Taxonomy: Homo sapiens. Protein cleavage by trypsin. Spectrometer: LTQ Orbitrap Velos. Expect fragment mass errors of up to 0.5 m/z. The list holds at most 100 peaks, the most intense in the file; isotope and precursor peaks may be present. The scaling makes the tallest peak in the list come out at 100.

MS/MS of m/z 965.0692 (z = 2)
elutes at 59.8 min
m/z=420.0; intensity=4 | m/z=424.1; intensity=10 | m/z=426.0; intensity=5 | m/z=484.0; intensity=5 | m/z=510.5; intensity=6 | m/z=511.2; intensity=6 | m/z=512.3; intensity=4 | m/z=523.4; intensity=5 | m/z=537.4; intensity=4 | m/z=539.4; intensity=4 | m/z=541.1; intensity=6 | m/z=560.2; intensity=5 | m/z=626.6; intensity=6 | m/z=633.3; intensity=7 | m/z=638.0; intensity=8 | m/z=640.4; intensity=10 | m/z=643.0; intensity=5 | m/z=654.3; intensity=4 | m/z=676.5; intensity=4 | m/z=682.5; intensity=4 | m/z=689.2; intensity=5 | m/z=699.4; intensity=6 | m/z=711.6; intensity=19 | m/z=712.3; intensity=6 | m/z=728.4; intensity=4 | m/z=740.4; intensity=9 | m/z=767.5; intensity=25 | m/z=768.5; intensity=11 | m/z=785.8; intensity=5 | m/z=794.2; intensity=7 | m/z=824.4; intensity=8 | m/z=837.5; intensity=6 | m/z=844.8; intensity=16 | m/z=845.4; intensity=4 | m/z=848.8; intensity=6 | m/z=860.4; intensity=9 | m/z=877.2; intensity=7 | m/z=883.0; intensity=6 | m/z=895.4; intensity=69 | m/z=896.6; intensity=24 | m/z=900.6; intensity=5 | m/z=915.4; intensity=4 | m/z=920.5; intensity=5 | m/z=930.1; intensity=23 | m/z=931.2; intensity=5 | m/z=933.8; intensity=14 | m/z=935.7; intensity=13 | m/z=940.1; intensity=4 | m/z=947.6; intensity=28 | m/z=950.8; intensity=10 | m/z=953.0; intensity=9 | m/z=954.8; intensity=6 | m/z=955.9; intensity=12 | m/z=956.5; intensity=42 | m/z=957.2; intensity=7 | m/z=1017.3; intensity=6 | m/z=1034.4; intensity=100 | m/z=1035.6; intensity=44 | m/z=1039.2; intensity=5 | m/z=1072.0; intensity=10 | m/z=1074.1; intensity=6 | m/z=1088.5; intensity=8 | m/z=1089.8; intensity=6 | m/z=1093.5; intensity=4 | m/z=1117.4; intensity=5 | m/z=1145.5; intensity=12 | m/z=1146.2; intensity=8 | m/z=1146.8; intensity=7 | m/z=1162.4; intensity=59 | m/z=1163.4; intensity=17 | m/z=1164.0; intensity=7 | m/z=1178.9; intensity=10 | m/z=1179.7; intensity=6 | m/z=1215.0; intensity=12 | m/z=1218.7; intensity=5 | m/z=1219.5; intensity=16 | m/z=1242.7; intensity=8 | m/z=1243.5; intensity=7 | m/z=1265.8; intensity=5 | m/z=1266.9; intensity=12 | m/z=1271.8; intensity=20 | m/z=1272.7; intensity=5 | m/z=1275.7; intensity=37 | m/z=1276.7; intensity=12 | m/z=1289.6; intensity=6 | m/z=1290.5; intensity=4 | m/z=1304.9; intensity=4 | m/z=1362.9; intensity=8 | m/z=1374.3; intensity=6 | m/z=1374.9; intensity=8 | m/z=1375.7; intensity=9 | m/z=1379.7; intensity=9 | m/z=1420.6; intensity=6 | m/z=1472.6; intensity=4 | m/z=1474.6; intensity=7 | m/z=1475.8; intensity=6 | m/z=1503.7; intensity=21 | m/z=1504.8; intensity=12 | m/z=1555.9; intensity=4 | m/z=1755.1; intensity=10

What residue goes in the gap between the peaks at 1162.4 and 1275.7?
With a residue mass of 113.1, leucine or isoleucine (L/I) matches the gap of 113.3.

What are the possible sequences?
- KALIEVLQPLIAEHQAR - very strong

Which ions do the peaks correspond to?
511.2: y4
537.4: b5-H2O
640.4: y5
654.3: b6
767.5: b7
768.5: b7 iso1
824.4: y7
895.4: b8
896.6: b8 iso1
920.5: y8-NH3
955.9: p-H2O^2
1034.4: y9
1035.6: y9 iso1
1088.5: b10-NH3
1145.5: y10-NH3
1162.4: y10
1163.4: y10 iso1
1218.7: b11
1271.8: b12-H2O
1275.7: y11
1276.7: y11 iso1
1289.6: b12
1290.5: b12 iso1
1374.9: y12
1503.7: y13
1504.8: y13 iso1
1555.9: b14
1755.1: b16

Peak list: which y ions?
y4, y5, y7, y9, y10, y11, y12 and y13.

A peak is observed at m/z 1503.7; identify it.
m/z 1503.7 is labelled y13, which refers to the last 13 residues (EVLQPLIAEHQAR), charge 1+.

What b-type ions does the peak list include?
b6, b7, b8, b11, b12, b14 and b16.

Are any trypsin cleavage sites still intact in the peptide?
Yes, 1: after K1.